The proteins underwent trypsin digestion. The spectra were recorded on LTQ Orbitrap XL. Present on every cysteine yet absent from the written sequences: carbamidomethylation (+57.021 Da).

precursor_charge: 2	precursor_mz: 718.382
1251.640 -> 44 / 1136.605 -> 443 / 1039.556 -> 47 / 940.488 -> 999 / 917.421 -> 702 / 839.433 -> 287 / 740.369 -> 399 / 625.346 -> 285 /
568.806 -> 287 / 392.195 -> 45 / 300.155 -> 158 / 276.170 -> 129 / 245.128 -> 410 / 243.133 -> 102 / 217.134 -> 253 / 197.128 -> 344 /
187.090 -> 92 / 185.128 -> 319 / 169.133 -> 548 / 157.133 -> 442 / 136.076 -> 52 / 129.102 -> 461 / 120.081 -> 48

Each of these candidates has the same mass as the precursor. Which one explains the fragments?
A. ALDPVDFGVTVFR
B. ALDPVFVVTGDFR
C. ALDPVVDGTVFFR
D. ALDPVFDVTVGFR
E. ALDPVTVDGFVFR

(E)

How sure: 99%
Ions assigned: 940.488 (y8); 169.133 (internal PV-CO); 1136.605 (y10); 157.133 (a2); 740.369 (y6); 197.128 (internal PV); 185.128 (b2); 839.433 (y7); 568.806 (y10²⁺); 625.346 (y5); 300.155 (b3); 120.081 (Imm-F); 1039.556 (y9); 1251.640 (y11)